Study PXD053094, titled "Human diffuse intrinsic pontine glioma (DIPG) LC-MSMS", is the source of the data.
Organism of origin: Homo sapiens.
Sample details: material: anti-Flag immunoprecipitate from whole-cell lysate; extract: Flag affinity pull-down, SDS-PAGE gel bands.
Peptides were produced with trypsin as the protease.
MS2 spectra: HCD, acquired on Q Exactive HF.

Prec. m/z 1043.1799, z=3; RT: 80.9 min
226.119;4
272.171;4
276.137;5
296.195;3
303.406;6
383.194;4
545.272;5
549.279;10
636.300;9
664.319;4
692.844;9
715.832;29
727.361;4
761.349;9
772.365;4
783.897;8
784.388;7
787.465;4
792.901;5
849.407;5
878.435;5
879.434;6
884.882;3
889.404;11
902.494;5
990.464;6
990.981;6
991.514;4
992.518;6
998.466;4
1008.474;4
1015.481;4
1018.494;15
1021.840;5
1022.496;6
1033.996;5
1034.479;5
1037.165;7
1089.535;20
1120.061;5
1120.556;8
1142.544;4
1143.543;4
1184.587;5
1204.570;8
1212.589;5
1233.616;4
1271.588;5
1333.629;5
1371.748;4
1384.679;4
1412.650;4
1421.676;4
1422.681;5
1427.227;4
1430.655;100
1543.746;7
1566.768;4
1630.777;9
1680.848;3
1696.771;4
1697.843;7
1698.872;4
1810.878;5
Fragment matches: y12 = 1430.655 | y12^2+ = 715.832 | y9 = 1089.535 | y8 = 1018.494 | b7 = 889.404 | y4 = 549.279 | b6 = 761.349 | y14 = 1630.777 | b12^2+ = 692.844 | b11^2+ = 636.300 | y10 = 1204.570 | b14-H2O^2+ = 783.897 | y20^2+ M+1 = 1120.556 | b14-NH3^2+ = 784.388 | y13 = 1543.746 | precursor-H2O^3+ = 1037.165 | b11 = 1271.588 | y9^2+ = 545.272 | b2 = 276.137 | b14^2+ = 792.901 | y20^2+ = 1120.061 | y13^2+ = 772.365 | b10 M+1 = 1143.543 | b10 = 1142.544 | y12-H2O = 1412.650 | y22^2+ = 1233.616 | b12 = 1384.679 | b14-H2O = 1566.768 | internal-GPVE = 383.194 | b15-NH3 = 1680.848
ID: M(+15.99)KEEQVQGPVELLSIPEDAPEKDWTSR
Match probability: 0.99
Modifications: oxidation on M1 | Chemical formula: C135H215N35O48S | Precursor error: -0.0 ppm | Explained intensity: 67% | Cleavages seen: 14 of 26 | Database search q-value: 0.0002 | Protein match: ESF1 homolog (ESF1, Q9H501) | Taxon: Homo sapiens